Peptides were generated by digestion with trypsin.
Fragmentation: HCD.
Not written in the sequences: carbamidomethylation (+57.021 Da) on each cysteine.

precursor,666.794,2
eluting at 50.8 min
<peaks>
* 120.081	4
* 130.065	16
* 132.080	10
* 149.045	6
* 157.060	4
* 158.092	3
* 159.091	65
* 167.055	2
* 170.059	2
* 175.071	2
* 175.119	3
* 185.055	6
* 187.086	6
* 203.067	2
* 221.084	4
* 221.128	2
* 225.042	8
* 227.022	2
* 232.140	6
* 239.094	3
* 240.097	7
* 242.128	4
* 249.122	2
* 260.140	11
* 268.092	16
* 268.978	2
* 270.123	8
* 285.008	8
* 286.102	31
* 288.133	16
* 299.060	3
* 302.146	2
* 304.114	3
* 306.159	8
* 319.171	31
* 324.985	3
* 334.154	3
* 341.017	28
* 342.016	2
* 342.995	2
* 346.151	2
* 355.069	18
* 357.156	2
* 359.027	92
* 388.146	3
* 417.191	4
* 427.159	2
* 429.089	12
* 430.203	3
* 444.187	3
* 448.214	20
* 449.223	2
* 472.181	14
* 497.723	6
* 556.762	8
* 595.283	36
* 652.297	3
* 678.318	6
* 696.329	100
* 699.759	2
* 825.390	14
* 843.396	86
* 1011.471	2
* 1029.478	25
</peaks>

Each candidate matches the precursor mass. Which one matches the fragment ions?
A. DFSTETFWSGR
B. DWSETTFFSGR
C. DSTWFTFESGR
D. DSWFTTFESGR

Answer: C, DSTWFTFESGR. The b and y ion matches total 3 for A, 3 for B, 10 for C and 7 for D.

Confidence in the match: 0.99
Interpreted peaks:
immonium F	120.081
y1-NH3	158.092
immonium W	159.091
a2	175.071
y1	175.119
b2-H2O	185.055
b2	203.067
internal FT-CO	221.128
y2	232.140
internal FT	249.122
internal TW-CO	260.140
internal TW-H2O	270.123
b3-H2O	286.102
internal TW	288.133
y3-NH3	302.146
b3	304.114
internal WF-CO	306.159
y3	319.171
internal WF	334.154
y4-H2O	430.203
y4	448.214
b4-H2O	472.181
y9-H2O²⁺	556.762
y5	595.283
y6-H2O	678.318
y6	696.329
y7-H2O	825.390
y7	843.396
y8-H2O	1011.471
y8	1029.478